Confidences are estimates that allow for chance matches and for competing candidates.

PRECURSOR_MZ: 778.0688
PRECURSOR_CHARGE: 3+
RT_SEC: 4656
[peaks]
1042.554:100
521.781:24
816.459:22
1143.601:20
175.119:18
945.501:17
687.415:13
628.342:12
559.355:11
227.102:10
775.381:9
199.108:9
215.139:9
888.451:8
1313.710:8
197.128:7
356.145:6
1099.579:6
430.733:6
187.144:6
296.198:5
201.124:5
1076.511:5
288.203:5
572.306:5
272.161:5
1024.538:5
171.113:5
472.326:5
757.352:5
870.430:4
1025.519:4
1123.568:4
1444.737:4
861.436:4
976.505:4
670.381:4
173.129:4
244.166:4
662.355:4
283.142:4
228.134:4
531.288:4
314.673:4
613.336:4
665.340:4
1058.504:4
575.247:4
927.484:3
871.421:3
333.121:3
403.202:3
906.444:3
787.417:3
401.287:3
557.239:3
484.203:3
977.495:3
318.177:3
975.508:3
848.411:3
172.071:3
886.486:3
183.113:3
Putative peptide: LTVEAM(+15.99)NIMGITPEEQSALLR
Assignment confidence: 0.99
Also possible: none
Molecular formula: C99H170N26O34S2 | Precursor error: +1.4 ppm | Intensity explained: 77% | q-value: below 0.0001 | From protein: Myosin motor domain-containing protein (DPMN_026642, A0A9D4RDQ0) | Organism: Dreissena polymorpha
Matched peaks:
m/z 1042.554: y(9)
m/z 521.781: y(9)(2+)
m/z 816.459: y(7)
m/z 1143.601: y(10)
m/z 175.119: y(1)
m/z 945.501: y(8)
m/z 687.415: y(6)
m/z 559.355: y(5)
m/z 227.102: int. PE
m/z 199.108: int. TP
m/z 215.139: b(2)
m/z 888.451: b(8)
m/z 1313.710: y(12)
m/z 197.128: b(2)-H2O
m/z 356.145: int. PEE
m/z 187.144: a(2)
m/z 296.198: b(3)-H2O
m/z 201.124: int. TV
m/z 1076.511: b(10)
m/z 288.203: y(2)
m/z 572.306: y(10)(2+)
m/z 272.161: int. GIT
m/z 1024.538: y(9)-H2O
m/z 171.113: int. GI
m/z 472.326: y(4)
m/z 757.352: b(7)-H2O
m/z 1025.519: y(9)-NH3
m/z 1444.737: y(13)
m/z 173.129: int. TV-CO
m/z 228.134: int. NI
m/z 1058.504: b(10)-H2O
m/z 927.484: y(8)-H2O
m/z 871.421: b(8)-NH3
m/z 333.121: int. AM(+15.99)N
m/z 403.202: int. MGIT
m/z 401.287: y(3)
m/z 484.203: int. PEEQ
m/z 183.113: int. TV-H2O

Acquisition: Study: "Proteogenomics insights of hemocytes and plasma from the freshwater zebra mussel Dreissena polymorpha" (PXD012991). The sample comes from Dreissena polymorpha. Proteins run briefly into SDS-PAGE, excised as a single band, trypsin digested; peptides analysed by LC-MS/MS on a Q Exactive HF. Peptides were generated by digestion with trypsin.